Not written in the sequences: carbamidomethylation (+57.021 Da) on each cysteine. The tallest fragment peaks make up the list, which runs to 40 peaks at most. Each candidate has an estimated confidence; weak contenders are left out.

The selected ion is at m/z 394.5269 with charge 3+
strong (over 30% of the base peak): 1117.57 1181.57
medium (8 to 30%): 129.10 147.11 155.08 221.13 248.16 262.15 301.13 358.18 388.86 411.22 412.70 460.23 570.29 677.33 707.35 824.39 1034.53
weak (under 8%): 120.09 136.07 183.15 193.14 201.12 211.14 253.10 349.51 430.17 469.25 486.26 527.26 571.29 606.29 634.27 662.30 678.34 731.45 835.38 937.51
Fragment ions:
136.07: immonium Y
147.11: y1
248.16: y2
358.18: b3
388.86: precursor-NH3 3+
411.22: y3
412.70: y6 2+
469.25: y7 2+
570.29: b5-CH4SO
677.33: y5
707.35: b6-CH4SO
824.39: y6
1034.53: y8
1181.57: precursor
ID: M(+15.99)PLFEHYTK (confidence 99%)
Share of listed intensity explained: 53%; Cleavages seen: 7 of 8; Measured neutral mass: 1180.559 Da; Residues the ladder does not order: E5-H6

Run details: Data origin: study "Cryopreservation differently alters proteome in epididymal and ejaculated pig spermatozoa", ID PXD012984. The sample analysed here came from Sus scrofa domesticus. Conditions of this sample: material: spermatozoa. Proteolysis: trypsin. Instrument = TripleTOF 5600.